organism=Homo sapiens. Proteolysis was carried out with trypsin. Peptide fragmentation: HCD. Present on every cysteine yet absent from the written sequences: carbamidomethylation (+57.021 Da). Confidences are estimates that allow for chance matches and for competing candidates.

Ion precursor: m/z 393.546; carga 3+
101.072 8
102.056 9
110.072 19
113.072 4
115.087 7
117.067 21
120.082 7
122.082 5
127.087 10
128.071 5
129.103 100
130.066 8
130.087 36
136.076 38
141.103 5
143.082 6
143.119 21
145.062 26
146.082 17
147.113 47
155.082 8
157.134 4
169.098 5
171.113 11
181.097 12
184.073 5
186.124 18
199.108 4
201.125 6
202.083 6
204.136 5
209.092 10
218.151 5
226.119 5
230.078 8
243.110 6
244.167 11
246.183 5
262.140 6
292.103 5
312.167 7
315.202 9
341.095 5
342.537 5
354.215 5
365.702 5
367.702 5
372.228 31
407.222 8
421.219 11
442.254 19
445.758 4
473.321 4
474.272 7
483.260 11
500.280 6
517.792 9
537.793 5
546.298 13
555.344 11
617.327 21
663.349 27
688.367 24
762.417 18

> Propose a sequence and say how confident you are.
SGSGKVYQGPAK (confidence 99%)

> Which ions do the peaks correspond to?
101.072 [immonium Q] | 117.067 [a2] | 129.103 [y1-18] | 130.087 [y1-17] | 136.076 [immonium Y] | 145.062 [b2] | 147.113 [y1] | 184.073 [internal GSG-18] | 201.125 [y2-17] | 202.083 [internal GSG] | 218.151 [y2] | 226.119 [internal GPA] | 315.202 [y3] | 354.215 [y4-18] | 372.228 [y4] | 445.758 [y8^2] | 474.272 [y9^2] | 483.260 [y5-17] | 500.280 [y5] | 517.792 [y10^2] | 546.298 [y11^2] | 663.349 [y6] | 762.417 [y7]